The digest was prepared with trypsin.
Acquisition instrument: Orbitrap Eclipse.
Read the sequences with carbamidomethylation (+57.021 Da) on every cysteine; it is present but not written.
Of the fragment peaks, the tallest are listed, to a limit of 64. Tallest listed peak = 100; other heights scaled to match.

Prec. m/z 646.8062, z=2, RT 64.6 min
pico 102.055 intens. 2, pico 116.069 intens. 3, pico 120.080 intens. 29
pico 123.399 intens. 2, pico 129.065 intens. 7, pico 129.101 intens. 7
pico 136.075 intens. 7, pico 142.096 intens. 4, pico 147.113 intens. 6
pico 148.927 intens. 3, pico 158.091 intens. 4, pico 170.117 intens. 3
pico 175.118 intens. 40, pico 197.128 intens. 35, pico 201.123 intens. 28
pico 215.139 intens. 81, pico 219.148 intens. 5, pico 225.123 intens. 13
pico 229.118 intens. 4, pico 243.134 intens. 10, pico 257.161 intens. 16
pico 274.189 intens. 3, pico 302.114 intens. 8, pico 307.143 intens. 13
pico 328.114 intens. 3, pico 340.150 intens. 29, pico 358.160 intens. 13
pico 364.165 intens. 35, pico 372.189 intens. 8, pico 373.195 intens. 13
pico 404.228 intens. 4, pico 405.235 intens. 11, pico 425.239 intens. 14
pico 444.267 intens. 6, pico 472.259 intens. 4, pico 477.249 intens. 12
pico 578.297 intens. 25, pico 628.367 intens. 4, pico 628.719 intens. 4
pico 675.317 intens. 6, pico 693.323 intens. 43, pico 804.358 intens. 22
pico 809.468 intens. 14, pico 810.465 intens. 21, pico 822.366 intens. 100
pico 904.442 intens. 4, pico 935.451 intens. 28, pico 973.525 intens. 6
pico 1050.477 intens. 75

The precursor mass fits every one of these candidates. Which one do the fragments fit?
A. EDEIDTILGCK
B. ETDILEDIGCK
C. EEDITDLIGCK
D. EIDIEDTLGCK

D (EIDIEDTLGCK). Matched ions (b and y): 4 for A, 4 for B, 4 for C and 11 for D.

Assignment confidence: almost certain
Identified fragments: 102.06 is a1 | 129.10 is y1-H2O | 147.11 is y1 | 201.12 is internal ID-CO | 215.14 is a2 | 225.12 is b2-H2O | 229.12 is internal ID | 243.13 is b2 | 307.14 is y2 | 340.15 is b3-H2O | 358.16 is b3 | 364.17 is y3 | 477.25 is y4 | 578.30 is y5 | 675.32 is y6-H2O | 693.32 is y6 | 804.36 is y7-H2O | 822.37 is y7 | 935.45 is y8 | 1050.48 is y9